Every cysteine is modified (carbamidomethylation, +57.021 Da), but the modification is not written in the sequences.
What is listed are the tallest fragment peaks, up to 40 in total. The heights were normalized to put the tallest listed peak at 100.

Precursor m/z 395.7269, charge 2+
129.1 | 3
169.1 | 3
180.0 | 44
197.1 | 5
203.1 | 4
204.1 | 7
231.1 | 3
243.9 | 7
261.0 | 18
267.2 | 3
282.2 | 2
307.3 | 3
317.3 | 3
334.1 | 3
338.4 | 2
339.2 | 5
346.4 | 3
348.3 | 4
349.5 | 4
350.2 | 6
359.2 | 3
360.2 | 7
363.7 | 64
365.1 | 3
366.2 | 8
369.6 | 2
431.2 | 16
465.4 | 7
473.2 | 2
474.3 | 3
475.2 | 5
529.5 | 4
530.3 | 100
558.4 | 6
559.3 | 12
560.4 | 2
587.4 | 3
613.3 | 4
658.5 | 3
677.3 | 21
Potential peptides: {"LM(+15.99)VNLGK": 0.99}
Modifications: oxidation on M2
Elemental formula: C34H63N9O10S
Monoisotopic mass: 789.4419 Da
Matched intensity: 48%
Bond coverage: 5 of 6
Residues whose order the peaks leave open: G6-K7
Assigned peaks:
- y1-H2O, 129.1
- y2, 204.1
- b2, 261.0
- y3, 317.3
- b3, 360.2
- y4, 431.2
- b4, 474.3
- y5, 530.3
- a5, 559.3
- b5, 587.4
- y6, 677.3

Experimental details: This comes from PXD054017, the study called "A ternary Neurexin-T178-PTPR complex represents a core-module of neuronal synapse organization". Organisms in this study: Mus musculus and Rattus norvegicus. Sample details: material: brain membrane fraction; treatment: affinity purification with anti-NRX3; method: Orbitrap Elite, CID top10. Digestion was done with trypsin. The fragments were produced by CID. MS2 resolution: low (0.5 m/z tolerance).